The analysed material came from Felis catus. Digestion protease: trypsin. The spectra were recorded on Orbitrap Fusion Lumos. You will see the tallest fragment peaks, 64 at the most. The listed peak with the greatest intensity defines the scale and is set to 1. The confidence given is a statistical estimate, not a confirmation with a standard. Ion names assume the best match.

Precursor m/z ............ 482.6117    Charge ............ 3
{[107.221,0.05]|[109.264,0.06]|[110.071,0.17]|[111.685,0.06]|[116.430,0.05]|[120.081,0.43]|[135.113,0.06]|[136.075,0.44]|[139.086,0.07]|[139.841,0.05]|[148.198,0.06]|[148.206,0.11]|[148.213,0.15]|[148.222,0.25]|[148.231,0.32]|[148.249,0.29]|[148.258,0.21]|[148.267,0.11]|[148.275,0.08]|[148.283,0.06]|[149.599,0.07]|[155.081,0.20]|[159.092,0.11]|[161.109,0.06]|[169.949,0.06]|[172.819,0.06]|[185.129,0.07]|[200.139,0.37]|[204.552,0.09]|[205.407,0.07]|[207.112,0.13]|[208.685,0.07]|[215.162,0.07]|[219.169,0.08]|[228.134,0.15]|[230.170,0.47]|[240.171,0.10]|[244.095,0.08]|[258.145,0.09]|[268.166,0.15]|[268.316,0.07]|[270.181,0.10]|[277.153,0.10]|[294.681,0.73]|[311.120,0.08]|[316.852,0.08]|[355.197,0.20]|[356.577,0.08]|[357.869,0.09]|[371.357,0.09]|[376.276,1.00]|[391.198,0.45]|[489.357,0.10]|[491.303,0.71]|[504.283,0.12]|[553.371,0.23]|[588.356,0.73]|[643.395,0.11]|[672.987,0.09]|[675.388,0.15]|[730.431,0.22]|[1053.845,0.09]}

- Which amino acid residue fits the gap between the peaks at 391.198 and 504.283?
  The spacing comes out at 113.085. That corresponds to leucine or isoleucine (L/I), residue mass 113.084.

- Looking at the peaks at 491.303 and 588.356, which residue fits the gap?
  Here the gap is 97.053, a match for proline (P) with its residue mass of 97.053.

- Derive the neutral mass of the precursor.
  First m/z − 1.00728, then × 3: 1444.813 Da.

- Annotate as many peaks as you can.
  y1 = 376.28; y2 = 491.30; y3 = 588.36; y3²⁺ = 294.68; y4 = 675.39; b2 = 228.13; b3 = 391.20; b4 = 504.28; a2 = 200.14; internal-PG = 155.08; internal-GLS = 258.15; internal-LPG = 268.17; internal-LY = 277.15; internal-PGLS = 355.20; immonium Y = 136.08; cleaved tag = 230.17

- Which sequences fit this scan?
  NLYLPGLSPDK[TMT6plex]
Certainty: firm